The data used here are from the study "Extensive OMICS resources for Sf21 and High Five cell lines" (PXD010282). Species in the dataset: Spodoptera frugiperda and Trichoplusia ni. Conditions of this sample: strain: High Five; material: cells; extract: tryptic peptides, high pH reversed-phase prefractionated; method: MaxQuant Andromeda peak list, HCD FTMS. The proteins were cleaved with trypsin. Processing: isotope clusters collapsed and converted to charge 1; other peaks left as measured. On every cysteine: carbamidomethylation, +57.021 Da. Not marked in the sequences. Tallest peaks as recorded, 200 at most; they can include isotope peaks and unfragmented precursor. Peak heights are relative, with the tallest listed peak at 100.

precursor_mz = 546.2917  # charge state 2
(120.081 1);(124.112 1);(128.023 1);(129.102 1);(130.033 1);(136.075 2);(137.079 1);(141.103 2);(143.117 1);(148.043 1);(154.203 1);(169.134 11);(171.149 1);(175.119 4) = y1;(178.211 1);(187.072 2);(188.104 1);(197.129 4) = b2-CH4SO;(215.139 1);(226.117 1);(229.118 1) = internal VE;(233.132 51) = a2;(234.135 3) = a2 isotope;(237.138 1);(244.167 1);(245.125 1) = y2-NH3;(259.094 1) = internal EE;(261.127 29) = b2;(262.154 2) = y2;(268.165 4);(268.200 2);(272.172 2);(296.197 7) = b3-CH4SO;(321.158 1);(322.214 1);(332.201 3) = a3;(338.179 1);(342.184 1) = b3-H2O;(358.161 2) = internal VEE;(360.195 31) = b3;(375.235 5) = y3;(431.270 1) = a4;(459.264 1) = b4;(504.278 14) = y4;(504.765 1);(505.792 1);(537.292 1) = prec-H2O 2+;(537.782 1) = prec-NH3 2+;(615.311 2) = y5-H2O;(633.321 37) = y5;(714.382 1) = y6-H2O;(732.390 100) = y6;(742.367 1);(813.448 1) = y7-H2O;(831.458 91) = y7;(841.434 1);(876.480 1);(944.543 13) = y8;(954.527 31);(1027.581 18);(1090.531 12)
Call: M[Oxidation]LVVEELSR
How sure: 99%
Modifications: oxidation on M1 | Elemental formula: C46H82N12O16S | Mass error: -0.4 ppm | Share of listed intensity explained: 80% | Backbone bonds with an ion: 8 of 8 | Neutral mass: 1090.569 Da | Order not fixed by the main ion series: none